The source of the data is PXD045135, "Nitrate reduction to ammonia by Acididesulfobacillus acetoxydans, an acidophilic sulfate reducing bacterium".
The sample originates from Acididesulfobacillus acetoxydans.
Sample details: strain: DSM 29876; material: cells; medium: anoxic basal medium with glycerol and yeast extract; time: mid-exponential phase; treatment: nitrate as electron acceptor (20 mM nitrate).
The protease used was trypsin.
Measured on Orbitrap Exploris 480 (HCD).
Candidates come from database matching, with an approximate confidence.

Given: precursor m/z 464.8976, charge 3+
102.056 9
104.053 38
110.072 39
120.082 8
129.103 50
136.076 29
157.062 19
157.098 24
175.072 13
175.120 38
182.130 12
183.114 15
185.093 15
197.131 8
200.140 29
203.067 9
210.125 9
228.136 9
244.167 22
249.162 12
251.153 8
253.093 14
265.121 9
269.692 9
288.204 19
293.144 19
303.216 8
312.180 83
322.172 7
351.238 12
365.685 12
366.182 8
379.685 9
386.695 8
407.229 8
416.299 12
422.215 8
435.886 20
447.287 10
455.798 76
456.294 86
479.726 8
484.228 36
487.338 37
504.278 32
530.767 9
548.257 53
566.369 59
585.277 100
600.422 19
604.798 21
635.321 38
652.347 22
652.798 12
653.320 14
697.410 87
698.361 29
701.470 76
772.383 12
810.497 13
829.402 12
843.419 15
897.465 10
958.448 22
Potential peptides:
  SPLHDAHMSELR - 0.99
Mods: none; Chemical formula: C58H93N19O19S; Mass error: +6.7 ppm; Backbone bonds with an ion: 10 of 11; Protein match: Flagellar biosynthesis protein FlhF (DEACI_0254, A0A8S0WHW0); Position in protein: 323-334; Protein's organism: Acididesulfobacillus acetoxydans; Observed mass: 1391.671 Da; Residues whose order the peaks leave open: S9-E10
Explained peaks:
mz,ion
102.056,E immonium
104.053,M immonium
110.072,H immonium
157.098,a2
175.120,y1
185.093,b2
288.204,y2
366.182,int LHD
379.685,b7(2+)
386.695,y6(2+)
422.215,y7(2+)
435.886,y11(3+)
479.726,y8(2+)
504.278,y4
548.257,y9(2+)
604.798,y10(2+)
635.321,y5
653.320,y11(2+)
772.383,y6
843.419,y7
958.448,y8
Probably co-isolated: AGIKPVMITGDHR, charge 3, m/z 465.59; its peaks: y2 312.180, y4 484.228, b6 566.369, y5 585.277, b7 697.410, y6 698.361, b8 810.497, y7 829.402